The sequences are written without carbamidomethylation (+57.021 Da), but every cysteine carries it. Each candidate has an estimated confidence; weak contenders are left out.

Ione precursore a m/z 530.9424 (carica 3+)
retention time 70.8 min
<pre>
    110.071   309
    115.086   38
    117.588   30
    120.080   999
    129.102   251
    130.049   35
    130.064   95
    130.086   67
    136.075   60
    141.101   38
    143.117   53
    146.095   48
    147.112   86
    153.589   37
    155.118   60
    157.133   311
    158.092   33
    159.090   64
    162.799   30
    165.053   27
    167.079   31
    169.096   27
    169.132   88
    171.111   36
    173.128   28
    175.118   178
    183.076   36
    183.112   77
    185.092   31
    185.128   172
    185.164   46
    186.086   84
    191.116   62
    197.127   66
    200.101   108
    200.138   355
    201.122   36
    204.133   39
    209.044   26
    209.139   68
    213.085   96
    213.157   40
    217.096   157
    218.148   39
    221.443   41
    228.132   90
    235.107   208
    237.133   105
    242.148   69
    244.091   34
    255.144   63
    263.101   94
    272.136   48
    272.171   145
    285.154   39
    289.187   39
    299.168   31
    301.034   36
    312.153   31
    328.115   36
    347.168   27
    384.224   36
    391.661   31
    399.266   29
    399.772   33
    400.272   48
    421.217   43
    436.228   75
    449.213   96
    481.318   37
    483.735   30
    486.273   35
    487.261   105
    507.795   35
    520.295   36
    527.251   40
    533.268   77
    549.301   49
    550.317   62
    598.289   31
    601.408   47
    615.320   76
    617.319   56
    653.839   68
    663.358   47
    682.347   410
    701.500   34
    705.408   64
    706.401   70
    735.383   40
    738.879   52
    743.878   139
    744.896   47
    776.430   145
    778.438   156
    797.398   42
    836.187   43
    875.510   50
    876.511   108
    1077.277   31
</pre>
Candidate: NLGQIVESLQSQPR + a sodium ion in place of a proton (+21.982 Da) (site open)
P(correct): 0.90
Could also be: nothing close
Taxon: Nitrospira moscoviensis
Precursor neutral mass: 1589.805 Da
Peak identities: y(1)-NH3+ 158.09, y(1)+ 175.12, a(2)+ 200.14, b(2)+ 228.13, y(2)-NH3+ 255.14, y(2)+ 272.17, b(3)+ 285.15, LGQ internal 299.17, y(11)+++ 436.23, y(8)++ 483.74, y(4)+ 487.26, y(9)++ 533.27, y(5)-NH3+ 598.29, y(5)+ 615.32, y(11)++ 653.84, y(12)++ 682.35

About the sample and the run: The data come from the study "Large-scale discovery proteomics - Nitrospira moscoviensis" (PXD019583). The sample derives from Nitrospira moscoviensis. The digest was prepared with trypsin. MS/MS acquired on Q Exactive.